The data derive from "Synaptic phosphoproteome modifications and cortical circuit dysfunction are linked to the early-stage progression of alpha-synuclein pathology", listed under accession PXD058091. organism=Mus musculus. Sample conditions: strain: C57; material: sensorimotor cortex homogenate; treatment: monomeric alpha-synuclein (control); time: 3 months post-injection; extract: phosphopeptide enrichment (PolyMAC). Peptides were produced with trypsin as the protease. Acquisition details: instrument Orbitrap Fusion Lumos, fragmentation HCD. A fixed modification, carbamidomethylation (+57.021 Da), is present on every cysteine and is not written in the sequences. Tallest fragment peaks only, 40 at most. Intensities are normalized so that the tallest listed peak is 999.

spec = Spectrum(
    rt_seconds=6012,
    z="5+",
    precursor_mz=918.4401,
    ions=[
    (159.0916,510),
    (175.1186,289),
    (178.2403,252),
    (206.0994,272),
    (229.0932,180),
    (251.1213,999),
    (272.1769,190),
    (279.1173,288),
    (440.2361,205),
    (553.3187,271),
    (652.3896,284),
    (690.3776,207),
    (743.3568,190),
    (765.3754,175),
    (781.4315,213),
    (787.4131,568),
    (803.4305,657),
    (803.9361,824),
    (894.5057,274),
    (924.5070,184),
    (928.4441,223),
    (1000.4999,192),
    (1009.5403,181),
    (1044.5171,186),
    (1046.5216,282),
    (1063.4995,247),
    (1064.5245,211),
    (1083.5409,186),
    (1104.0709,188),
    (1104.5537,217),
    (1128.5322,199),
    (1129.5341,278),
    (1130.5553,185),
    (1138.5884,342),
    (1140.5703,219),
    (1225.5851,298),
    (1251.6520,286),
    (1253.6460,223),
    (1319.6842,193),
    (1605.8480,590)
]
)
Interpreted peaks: Imm-W (159.0916) | y1 (175.1186) | a2 (251.1213) | b2 (279.1173) | y3 (440.2361) | y4 (553.3187) | y5 (652.3896) | y11(2+) (690.3776) | y6 (781.4315) | y13(2+) (803.4305) | y13(2+)+i (803.9361) | y7 (894.5057) | y8 (1009.5403) | y26(3+) (1083.5409) | y18(2+) (1104.0709) | y9 (1138.5884) | y10 (1251.6520) | y20(2+) (1253.6460) | y13 (1605.8480)
Assignment: MFSEADACELWIDEKEQWLNN(deam)MQIPEKLEDLEVIQHR [35%]; else MFSEADACELWIDEKEQWLN(deam)NMQIPEKLEDLEVIQHR [35%]; else MFSEADACELWIDEKEQWLNNMQ(deam)IPEKLEDLEVIQHR [10%]; else MFSEADACELWIDEKEQWLNNMQIPEKLEDLEVIQHR at M+1 [5%]
Source protein: Spectrin beta chain, non-erythrocytic 1 (Sptbn1, Q62261); Position in protein: 854-890; Protein's organism: Mus musculus; Observed mass: 4587.164 Da